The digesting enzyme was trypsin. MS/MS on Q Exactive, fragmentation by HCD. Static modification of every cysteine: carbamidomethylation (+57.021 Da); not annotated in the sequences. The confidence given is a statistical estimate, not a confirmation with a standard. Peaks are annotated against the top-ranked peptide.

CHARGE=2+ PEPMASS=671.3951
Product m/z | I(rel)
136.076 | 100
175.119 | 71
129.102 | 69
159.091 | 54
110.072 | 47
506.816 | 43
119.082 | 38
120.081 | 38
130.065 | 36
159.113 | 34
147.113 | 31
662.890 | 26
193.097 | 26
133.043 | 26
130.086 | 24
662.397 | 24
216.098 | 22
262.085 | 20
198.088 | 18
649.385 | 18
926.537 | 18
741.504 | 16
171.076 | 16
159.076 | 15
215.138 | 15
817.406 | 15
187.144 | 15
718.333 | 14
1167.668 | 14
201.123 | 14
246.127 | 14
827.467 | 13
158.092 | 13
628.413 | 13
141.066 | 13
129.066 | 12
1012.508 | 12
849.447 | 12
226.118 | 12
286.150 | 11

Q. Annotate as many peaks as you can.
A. 175.119 = y1, 628.413 = y5, 741.504 = y6, 506.816 = y8²⁺, 215.138 = b2, 827.467 = b7, 926.537 = b8, 1167.668 = b10, 158.092 = y1-NH3, 286.150 = y2-NH3, 187.144 = a2, 662.397 = p-H2O²⁺, 662.890 = p-NH3²⁺

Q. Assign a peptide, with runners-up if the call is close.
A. LTDRDIIVLQR [very high, 99%]

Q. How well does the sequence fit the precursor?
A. Taking 671.3961 as the calculated m/z, the error equals -1.5 ppm.

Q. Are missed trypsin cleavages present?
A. The sequence shows 1: after R4.

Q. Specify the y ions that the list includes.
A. y1, y5, y6 and y8.